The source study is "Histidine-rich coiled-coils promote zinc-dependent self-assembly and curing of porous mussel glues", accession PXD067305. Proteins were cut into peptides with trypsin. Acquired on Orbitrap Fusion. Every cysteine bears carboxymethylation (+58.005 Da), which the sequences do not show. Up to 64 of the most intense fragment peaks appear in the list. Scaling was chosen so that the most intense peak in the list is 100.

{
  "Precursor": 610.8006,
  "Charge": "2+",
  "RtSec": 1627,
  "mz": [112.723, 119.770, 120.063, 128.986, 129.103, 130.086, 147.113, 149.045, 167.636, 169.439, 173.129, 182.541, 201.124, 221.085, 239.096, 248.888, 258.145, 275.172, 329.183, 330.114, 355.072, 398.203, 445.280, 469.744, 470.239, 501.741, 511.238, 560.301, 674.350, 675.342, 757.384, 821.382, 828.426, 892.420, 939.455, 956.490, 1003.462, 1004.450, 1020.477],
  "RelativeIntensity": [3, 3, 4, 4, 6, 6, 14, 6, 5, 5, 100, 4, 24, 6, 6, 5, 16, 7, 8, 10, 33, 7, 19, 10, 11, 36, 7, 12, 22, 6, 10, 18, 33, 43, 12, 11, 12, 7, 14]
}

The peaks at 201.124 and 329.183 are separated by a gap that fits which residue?
Spacing 128.059 -> glutamine (Q), residue mass 128.059.

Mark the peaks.
y1-H2O+: 129.103
y1-NH3+: 130.086
y1+: 147.113
a2+: 173.129
b2+: 201.124
y2-NH3+: 258.145
y2+: 275.172
b3+: 329.183
y4+: 445.280
y9-H2O++: 501.741
y5+: 560.301
y6+: 674.350
y7-CH4SO+: 757.384
y7+: 821.382
y8-CH4SO+: 828.426
y8+: 892.420
y9-NH3+: 1003.462
y9+: 1020.477

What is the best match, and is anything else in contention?
1. SLQAM[Oxidation]NDGLQK | near certain, 99%

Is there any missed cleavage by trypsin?
None.

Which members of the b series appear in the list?
b2 and b3.

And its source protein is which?
Paramyosin (MEDL_24660, A0A8S3RM96), residues 156 to 166.